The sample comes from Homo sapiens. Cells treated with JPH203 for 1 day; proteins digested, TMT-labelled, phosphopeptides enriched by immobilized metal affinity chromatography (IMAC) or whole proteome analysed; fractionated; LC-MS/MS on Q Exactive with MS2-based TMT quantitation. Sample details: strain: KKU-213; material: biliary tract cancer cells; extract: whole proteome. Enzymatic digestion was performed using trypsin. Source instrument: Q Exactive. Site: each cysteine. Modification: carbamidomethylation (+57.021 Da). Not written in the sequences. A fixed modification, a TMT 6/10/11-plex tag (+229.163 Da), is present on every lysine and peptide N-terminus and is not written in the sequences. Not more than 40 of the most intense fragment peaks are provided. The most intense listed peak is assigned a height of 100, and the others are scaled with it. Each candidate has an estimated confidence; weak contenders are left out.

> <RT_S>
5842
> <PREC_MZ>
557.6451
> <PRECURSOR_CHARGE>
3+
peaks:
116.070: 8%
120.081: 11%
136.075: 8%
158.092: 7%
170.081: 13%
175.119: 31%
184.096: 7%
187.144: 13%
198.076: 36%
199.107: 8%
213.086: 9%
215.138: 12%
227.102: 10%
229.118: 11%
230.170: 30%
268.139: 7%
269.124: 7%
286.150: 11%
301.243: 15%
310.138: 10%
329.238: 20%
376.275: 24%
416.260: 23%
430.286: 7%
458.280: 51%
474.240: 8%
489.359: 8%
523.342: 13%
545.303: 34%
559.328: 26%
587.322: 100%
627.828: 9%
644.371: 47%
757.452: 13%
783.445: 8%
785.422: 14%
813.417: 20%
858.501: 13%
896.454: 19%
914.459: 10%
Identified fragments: {"y1 +R": 175.119, "y3 +LQ": 416.260, "y4 +E": 545.303, "y5 +V": 644.371, "y6 +L": 757.452, "y7 +T": 858.501, "b1 +V": 329.238, "b2 +E": 458.280, "b3 +E": 587.322, "b5 +PE": 813.417, "b6 +T": 914.459, "y1-NH3": 158.092, "y2-NH3": 286.150, "b6-H2O": 896.454, "a1": 301.243, "a2": 430.286, "a3": 559.328, "a5": 785.422, "int TL-CO": 187.144, "int EP-CO": 199.107, "int TL": 215.138, "int EP": 227.102, "int VE": 229.118, "intact tag": 230.170}
Plausible peptides:
1. VEEPETLVELQR, probability 99%
Mods: only the fixed ones
Precursor mass error: +2.7 ppm
Share of listed intensity explained: 75%
Organism: Homo sapiens
Observed mass: 1669.913 Da